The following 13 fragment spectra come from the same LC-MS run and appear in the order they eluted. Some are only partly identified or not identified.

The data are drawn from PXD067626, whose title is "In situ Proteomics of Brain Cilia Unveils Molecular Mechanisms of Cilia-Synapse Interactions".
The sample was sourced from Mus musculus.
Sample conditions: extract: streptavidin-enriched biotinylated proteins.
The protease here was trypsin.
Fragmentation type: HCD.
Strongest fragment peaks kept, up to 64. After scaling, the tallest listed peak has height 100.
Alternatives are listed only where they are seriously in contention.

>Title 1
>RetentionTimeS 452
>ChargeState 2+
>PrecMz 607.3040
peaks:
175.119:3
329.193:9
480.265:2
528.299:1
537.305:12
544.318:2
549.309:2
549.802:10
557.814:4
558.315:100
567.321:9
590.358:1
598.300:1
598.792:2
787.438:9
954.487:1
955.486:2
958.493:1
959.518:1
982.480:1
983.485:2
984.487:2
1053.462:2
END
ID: [+304.2071]-REQS[+79.9663]PGR - 0.95
Annotation: 175.12 = y1 | 329.19 = y3 | 590.36 = b2 | 982.48 = b5 | 787.44 = b4-H3PO4 | 558.32 = precursor-H3PO4²⁺ | 598.30 = precursor-H2O²⁺ | 598.79 = precursor-NH3²⁺

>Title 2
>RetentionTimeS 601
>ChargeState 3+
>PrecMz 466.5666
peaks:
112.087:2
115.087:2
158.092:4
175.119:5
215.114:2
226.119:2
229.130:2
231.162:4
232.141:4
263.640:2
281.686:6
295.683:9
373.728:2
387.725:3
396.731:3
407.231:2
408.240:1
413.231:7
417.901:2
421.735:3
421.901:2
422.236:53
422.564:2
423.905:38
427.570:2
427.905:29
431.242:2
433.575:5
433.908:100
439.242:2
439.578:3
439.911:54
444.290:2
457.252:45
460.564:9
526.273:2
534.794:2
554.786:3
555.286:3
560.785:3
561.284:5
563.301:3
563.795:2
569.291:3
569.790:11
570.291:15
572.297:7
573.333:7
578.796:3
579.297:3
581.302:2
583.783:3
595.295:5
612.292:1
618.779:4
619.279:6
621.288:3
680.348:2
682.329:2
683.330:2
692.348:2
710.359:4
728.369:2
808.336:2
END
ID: [+304.2071]-REPSS[+79.9663]PQGR - 0.99
Annotation: 175.12 = y1 | 232.14 = y2 | 457.25 = y4 | 229.13 = y4²⁺ | 808.34 = y7 | 231.16 = b1²⁺ | 295.68 = b2²⁺ | 387.73 = b4²⁺ | 583.78 = b7²⁺ | 612.29 = b8²⁺ | 158.09 = y1-NH3 | 215.11 = y2-NH3 | 439.24 = y4-H2O | 526.27 = y5-H3PO4 | 263.64 = y5-H3PO4²⁺ | 710.36 = y7-H3PO4 | 573.33 = b2-NH3 | 422.24 = b5-H3PO4²⁺ | 534.79 = b7-H3PO4²⁺ | 563.30 = b8-H3PO4²⁺ | 433.91 = precursor-H3PO4³⁺ | 460.56 = precursor-H2O³⁺ | 226.12 = internal-PQ | 112.09 = Imm-R-NH3

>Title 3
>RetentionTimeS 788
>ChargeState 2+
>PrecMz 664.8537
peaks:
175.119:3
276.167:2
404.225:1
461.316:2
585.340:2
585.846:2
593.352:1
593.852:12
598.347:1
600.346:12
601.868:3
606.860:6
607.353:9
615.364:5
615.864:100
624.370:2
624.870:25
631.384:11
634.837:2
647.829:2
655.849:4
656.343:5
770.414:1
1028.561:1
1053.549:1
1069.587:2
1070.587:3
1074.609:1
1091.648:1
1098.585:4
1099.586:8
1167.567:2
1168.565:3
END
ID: [+304.2071]-RTS[+79.9663]PVQTR - 0.95
Annotation: 175.12 = y1 | 276.17 = y2 | 404.23 = y3 | 600.35 = y5 | 461.32 = b1 | 1053.55 = b6 | 770.41 = y7-H3PO4 | 631.38 = b3-H3PO4 | 615.86 = precursor-H3PO4²⁺ | 655.85 = precursor-H2O²⁺ | 656.34 = precursor-NH3²⁺

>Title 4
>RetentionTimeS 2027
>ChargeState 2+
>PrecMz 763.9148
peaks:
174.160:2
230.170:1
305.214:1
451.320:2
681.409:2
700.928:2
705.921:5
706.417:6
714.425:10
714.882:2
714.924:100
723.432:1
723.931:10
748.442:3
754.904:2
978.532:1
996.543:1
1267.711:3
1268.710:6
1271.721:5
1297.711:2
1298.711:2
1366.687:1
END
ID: no peptide assigned

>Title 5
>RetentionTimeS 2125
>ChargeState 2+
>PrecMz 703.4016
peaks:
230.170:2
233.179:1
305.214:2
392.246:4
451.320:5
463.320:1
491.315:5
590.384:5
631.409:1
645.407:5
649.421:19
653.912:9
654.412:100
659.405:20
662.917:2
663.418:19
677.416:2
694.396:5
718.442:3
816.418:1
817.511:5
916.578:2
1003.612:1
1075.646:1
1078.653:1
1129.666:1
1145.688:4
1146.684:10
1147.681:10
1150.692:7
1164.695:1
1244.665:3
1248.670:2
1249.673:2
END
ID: [+304.2071]-SVVS[+79.9663]PTK[+304.2071] - 0.98
Annotation: 451.32 = y1 | 649.42 = y3 | 816.42 = y4 | 392.25 = b1 | 491.32 = b2 | 590.38 = b3 | 631.41 = y3-H2O | 718.44 = y4-H3PO4 | 817.51 = y5-H3PO4 | 916.58 = y6-H3PO4 | 659.41 = b4-H3PO4 | 463.32 = a2 | 654.41 = precursor-H3PO4²⁺ | 694.40 = precursor-H2O²⁺ | 305.21 = cleaved tag

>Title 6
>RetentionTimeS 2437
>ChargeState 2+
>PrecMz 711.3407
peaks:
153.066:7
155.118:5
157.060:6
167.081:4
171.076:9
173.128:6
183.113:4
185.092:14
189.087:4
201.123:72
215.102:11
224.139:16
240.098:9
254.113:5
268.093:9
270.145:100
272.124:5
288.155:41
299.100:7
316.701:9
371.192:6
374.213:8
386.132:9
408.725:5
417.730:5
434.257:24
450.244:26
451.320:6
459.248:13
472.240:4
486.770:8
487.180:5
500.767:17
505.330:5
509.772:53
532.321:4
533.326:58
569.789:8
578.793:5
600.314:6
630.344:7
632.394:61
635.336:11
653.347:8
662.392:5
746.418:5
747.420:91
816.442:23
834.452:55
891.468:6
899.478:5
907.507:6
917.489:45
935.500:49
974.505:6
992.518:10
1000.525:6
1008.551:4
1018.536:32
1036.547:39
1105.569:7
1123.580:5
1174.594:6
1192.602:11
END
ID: [+304.2071]-EVVDSTTSS[+79.9663]L - 0.98
Annotation: 299.10 = y2 | 386.13 = y3 | 487.18 = y4 | 434.26 = b1 | 533.33 = b2 | 632.39 = b3 | 747.42 = b4 | 834.45 = b5 | 935.50 = b6 | 1036.55 = b7 | 1123.58 = b8 | 201.12 = y2-H3PO4 | 288.16 = y3-H3PO4 | 816.44 = b5-H2O | 917.49 = b6-H2O | 1018.54 = b7-H2O | 1105.57 = b8-H2O | 1192.60 = b9-H3PO4 | 505.33 = a2 | 907.51 = a6 | 1008.55 = a7 | 171.08 = internal-ST-H2O | 189.09 = internal-ST | 215.10 = internal-VD

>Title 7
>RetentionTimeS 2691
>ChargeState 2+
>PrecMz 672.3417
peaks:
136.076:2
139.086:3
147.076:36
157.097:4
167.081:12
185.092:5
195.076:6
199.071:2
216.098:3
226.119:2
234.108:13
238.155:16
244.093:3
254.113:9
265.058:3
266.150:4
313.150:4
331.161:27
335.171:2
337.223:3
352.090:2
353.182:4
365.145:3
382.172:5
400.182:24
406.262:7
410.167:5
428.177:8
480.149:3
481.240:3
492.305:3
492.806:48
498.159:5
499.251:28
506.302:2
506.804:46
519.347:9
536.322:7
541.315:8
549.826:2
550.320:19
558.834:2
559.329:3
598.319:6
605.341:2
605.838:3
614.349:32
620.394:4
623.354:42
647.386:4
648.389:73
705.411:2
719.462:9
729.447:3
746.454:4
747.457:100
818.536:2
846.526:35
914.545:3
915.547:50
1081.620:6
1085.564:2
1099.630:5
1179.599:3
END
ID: [+304.2071]-TLEVVS[+79.9663]PSQ - 0.99
Annotation: 147.08 = y1 | 234.11 = y2 | 331.16 = y3 | 498.16 = y4 | 406.26 = b1 | 519.35 = b2 | 648.39 = b3 | 747.46 = b4 | 846.53 = b5 | 216.10 = y2-H2O | 313.15 = y3-H2O | 400.18 = y4-H3PO4 | 480.15 = y4-H2O | 499.25 = y5-H3PO4 | 598.32 = y6-H3PO4 | 729.45 = b4-H2O | 915.55 = b6-H3PO4 | 1099.63 = b8-H3PO4 | 1179.60 = b8-H2O | 620.39 = a3 | 719.46 = a4 | 818.54 = a5 | 623.35 = precursor-H3PO4²⁺ | 157.10 = internal-PS-CO | 167.08 = internal-PS-H2O | 185.09 = internal-PS | 265.06 = internal-S[+79.9663]P | 352.09 = internal-S[+79.9663]PS

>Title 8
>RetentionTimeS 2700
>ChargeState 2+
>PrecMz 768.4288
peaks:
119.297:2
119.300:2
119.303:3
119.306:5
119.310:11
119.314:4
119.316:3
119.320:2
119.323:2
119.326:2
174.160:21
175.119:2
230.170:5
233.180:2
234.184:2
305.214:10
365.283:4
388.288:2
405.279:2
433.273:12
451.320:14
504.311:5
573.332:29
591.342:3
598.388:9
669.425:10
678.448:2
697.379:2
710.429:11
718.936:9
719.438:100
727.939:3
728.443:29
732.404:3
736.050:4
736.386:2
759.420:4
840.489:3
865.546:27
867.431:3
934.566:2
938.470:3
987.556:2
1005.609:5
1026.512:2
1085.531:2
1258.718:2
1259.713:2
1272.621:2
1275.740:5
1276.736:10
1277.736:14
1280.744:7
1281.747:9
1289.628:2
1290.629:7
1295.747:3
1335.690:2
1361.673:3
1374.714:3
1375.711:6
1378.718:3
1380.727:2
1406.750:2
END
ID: [+304.2071]-QAS[+79.9663]PVAFK[+304.2071] - 0.99
Annotation: 451.32 = y1 | 598.39 = y2 | 669.43 = y3 | 865.55 = y5 | 433.27 = b1 | 504.31 = b2 | 867.43 = b5 | 938.47 = b6 | 1085.53 = b7 | 934.57 = y6-H3PO4 | 1005.61 = y7-H3PO4 | 573.33 = b3-H3PO4 | 840.49 = b6-H3PO4 | 987.56 = b7-H3PO4 | 405.28 = a1 | 719.44 = precursor-H3PO4²⁺ | 759.42 = precursor-H2O²⁺ | 305.21 = cleaved tag

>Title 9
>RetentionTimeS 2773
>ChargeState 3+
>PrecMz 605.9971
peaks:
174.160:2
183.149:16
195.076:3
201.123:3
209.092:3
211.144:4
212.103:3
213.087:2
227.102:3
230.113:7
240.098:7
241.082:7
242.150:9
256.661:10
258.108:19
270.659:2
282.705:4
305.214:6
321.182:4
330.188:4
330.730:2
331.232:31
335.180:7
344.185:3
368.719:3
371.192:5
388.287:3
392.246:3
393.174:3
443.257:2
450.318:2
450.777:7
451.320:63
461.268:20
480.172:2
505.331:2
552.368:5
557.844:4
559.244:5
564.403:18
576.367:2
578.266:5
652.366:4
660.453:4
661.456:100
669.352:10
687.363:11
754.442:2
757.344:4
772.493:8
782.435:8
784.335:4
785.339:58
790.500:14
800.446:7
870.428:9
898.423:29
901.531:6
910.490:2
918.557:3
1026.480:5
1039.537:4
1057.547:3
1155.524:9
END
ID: [+304.2071]-SS[+79.9663]PEIQEPIK[+304.2071] - 0.98
Annotation: 451.32 = y1 | 564.40 = y2 | 282.71 = y2²⁺ | 661.46 = y3 | 331.23 = y3²⁺ | 790.50 = y4 | 918.56 = y5 | 392.25 = b1 | 559.24 = b2 | 785.34 = b4 | 898.42 = b5 | 1026.48 = b6 | 1155.52 = b7 | 772.49 = y4-H2O | 901.53 = y5-NH3 | 450.78 = y5-H2O²⁺ | 461.27 = b2-H3PO4 | 687.36 = b4-H3PO4 | 800.45 = b5-H3PO4 | 1057.55 = b7-H3PO4 | 757.34 = a4 | 870.43 = a5 | 183.15 = internal-PI-CO | 209.09 = internal-PE-H2O | 211.14 = internal-PI | 227.10 = internal-PE | 230.11 = internal-QE-CO | 240.10 = internal-QE-H2O | 242.15 = internal-IQ | 258.11 = internal-QE | 371.19 = internal-EIQ | 305.21 = cleaved tag

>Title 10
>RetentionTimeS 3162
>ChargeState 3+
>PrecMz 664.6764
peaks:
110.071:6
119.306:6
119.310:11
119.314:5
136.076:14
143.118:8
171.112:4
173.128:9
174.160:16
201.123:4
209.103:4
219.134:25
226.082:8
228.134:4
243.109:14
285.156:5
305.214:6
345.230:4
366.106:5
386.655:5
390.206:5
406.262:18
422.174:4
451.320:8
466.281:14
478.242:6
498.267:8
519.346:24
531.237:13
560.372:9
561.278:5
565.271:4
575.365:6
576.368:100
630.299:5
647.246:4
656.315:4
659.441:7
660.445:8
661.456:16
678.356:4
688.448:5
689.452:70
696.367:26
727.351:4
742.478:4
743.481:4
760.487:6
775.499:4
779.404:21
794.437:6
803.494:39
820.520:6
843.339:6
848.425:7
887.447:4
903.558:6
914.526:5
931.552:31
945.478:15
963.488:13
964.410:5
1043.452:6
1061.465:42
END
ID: [+304.2071]-TIGLNQPST[+79.9663]PTHAASI - 0.95
Annotation: 219.13 = y2 | 498.27 = y5 | 696.37 = y7 | 964.41 = y9 | 1061.47 = y10 | 531.24 = y10²⁺ | 406.26 = b1 | 519.35 = b2 | 576.37 = b3 | 689.45 = b4 | 803.49 = b5 | 931.55 = b6 | 887.45 = b14²⁺ | 201.12 = y2-H2O | 678.36 = y7-H2O | 779.40 = y8-H3PO4 | 390.21 = y8-H3PO4²⁺ | 963.49 = y10-H3PO4 | 1043.45 = y10-H2O | 914.53 = b6-NH3 | 661.46 = a4 | 775.50 = a5 | 903.56 = a6 | 143.12 = internal-IG-CO | 171.11 = internal-IG | 209.10 = internal-HA | 228.13 = internal-LN | 243.11 = internal-NQ | 285.16 = internal-GLN | 366.11 = internal-PST[+79.9663] | 478.24 = internal-PTHAA | 565.27 = internal-PTHAAS | 110.07 = Imm-H | 305.21 = cleaved tag

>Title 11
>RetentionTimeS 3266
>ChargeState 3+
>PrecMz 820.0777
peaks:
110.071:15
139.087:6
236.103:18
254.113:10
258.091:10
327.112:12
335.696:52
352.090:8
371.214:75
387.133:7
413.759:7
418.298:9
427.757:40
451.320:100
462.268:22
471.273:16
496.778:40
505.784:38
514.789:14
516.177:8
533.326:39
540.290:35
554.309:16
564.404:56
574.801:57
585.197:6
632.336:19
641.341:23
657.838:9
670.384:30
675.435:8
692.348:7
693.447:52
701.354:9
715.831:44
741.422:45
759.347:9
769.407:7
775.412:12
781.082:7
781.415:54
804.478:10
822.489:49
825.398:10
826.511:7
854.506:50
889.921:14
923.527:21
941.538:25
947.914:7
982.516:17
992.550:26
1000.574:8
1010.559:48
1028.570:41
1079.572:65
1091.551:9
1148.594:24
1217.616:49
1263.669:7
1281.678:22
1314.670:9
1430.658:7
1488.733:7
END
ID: [+304.2071]-LDHALSSPSS[+79.9663]PC[+57.0215]EEIK[+304.2071] - 0.95
Annotation: 451.32 = y1 | 564.40 = y2 | 693.45 = y3 | 822.49 = y4 | 982.52 = y5 | 1079.57 = y6 | 540.29 = y6²⁺ | 1430.66 = y9 | 715.83 = y9²⁺ | 759.35 = y10²⁺ | 418.30 = b1 | 533.33 = b2 | 670.38 = b3 | 335.70 = b3²⁺ | 741.42 = b4 | 371.21 = b4²⁺ | 854.51 = b5 | 427.76 = b5²⁺ | 941.54 = b6 | 471.27 = b6²⁺ | 1028.57 = b7 | 514.79 = b7²⁺ | 947.91 = b14²⁺ | 675.44 = y3-H2O | 804.48 = y4-H2O | 1148.59 = y7-H3PO4 | 574.80 = y7-H3PO4²⁺ | 923.53 = b6-H2O | 462.27 = b6-H2O²⁺ | 1010.56 = b7-H2O | 505.78 = b7-H2O²⁺ | 554.31 = b8-H2O²⁺ | 1281.68 = b10-H3PO4 | 641.34 = b10-H3PO4²⁺ | 826.51 = a5 | 1000.57 = a7 | 258.09 = internal-PC[+57.0215] | 352.09 = internal-PSS[+79.9663] | 387.13 = internal-PC[+57.0215]E | 516.18 = internal-PC[+57.0215]EE | 110.07 = Imm-H

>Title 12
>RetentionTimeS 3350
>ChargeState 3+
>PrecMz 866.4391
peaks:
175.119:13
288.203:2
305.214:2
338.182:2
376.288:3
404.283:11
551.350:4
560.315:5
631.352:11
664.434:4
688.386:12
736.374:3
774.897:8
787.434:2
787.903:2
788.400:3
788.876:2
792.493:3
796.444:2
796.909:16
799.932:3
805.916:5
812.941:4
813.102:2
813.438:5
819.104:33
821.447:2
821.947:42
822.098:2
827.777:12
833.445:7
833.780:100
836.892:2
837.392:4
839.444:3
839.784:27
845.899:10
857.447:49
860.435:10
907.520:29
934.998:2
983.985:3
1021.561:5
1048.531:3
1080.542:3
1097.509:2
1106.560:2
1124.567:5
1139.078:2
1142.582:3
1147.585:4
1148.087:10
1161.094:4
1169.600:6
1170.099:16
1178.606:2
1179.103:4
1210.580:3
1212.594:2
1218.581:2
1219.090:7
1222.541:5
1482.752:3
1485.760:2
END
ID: [+304.2071]-VFLQDNPTRPTS[+79.9663]PEAGNTLR - 0.99
Annotation: 175.12 = y1 | 288.20 = y2 | 560.32 = y5 | 631.35 = y6 | 857.45 = y8 | 1222.54 = y11 | 788.88 = y14²⁺ | 845.90 = y15²⁺ | 1097.51 = y19²⁺ | 404.28 = b1 | 551.35 = b2 | 664.43 = b3 | 792.49 = b4 | 907.52 = b5 | 1021.56 = b6 | 688.39 = b9²⁺ | 787.43 = b11²⁺ | 983.99 = b14²⁺ | 839.44 = y8-H2O | 1124.57 = y11-H3PO4 | 796.91 = y15-H3PO4²⁺ | 836.89 = y15-H2O²⁺ | 837.39 = y15-NH3²⁺ | 1048.53 = y19-H3PO4²⁺ | 821.95 = b12-H3PO4²⁺ | 935.00 = b14-H3PO4²⁺ | 1106.56 = b18-H3PO4²⁺ | 376.29 = a1 | 833.78 = precursor-H3PO4³⁺ | 860.44 = precursor-H2O³⁺ | 305.21 = cleaved tag

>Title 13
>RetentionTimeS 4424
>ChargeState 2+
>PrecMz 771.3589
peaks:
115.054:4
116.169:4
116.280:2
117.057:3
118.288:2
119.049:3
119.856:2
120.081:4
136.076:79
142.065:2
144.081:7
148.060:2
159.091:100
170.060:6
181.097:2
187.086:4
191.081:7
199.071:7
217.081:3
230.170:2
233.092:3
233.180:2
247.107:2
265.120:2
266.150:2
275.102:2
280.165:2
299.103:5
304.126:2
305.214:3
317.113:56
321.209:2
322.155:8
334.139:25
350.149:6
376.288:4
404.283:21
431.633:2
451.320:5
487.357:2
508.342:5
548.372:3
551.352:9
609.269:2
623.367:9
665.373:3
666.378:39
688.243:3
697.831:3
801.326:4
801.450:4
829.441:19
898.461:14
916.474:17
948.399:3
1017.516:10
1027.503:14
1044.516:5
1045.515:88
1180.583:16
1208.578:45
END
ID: [+304.2071]-VFDYSEYWE - 0.99
Annotation: 148.06 = y1 | 334.14 = y2 | 404.28 = b1 | 551.35 = b2 | 666.38 = b3 | 829.44 = b4 | 916.47 = b5 | 1045.52 = b6 | 1208.58 = b7 | 898.46 = b5-H2O | 1027.50 = b6-H2O | 376.29 = a1 | 801.45 = a4 | 1017.52 = a6 | 1180.58 = a7 | 199.07 = internal-SE-H2O | 217.08 = internal-SE | 322.16 = internal-YW-CO | 350.15 = internal-YW | 120.08 = Imm-F | 136.08 = Imm-Y | 159.09 = Imm-W | 305.21 = cleaved tag